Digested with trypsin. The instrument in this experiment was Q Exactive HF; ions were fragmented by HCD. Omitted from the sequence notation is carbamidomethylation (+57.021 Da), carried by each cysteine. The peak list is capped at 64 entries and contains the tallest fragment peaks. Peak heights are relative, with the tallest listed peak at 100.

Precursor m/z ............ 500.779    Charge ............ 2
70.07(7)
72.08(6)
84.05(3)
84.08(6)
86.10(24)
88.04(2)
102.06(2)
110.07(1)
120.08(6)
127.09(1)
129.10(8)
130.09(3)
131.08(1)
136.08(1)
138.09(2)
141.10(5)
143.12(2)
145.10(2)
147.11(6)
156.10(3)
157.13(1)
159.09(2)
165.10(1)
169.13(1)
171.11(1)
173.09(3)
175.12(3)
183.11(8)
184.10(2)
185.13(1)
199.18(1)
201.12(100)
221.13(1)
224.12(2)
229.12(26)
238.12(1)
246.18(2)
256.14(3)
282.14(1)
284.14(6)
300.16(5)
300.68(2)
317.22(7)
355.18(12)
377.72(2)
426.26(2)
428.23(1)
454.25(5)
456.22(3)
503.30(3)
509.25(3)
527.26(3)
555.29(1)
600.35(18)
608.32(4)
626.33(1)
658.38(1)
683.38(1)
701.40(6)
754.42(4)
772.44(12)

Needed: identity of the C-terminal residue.
Lysine [K].

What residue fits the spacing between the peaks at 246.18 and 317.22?
Gap of 71.04 observed, consistent with residue mass 71.04 for alanine (A).

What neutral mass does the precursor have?
999.543 Da = 2 × (m/z − 1.00728).

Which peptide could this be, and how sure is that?
DLATPWAVK
Confidence: 99%
Other possibilities: none in contention

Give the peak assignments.
- a2, 201.12
- b2, 229.12
- L/I immonium, 86.10
- y5, 600.35
- y7, 772.44
- PWA internal, 355.18
- y1-H2O, 129.10
- y3, 317.22
- P immonium, 70.07
- y1, 147.11
- y6, 701.40
- K-NH3 immonium, 84.08
- V immonium, 72.08
- PW internal, 284.14
- b3, 300.16
- PWAV internal, 454.25
- y7-H2O, 754.42
- y1-NH3, 130.09
- AT internal, 173.09
- y4, 503.30
- PW-CO internal, 256.14
- ATPW internal, 456.22
- y2, 246.18
- y5^2+, 300.68
- a1, 88.04
- AT-CO internal, 145.10
- W immonium, 159.09
- y7-H2O^2+, 377.72
- AV-CO internal, 143.12
- LA internal, 185.13
- LA-CO internal, 157.13
- y6-H2O, 683.38
- b3-H2O, 282.14
- AV internal, 171.11

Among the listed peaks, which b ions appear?
b2 and b3.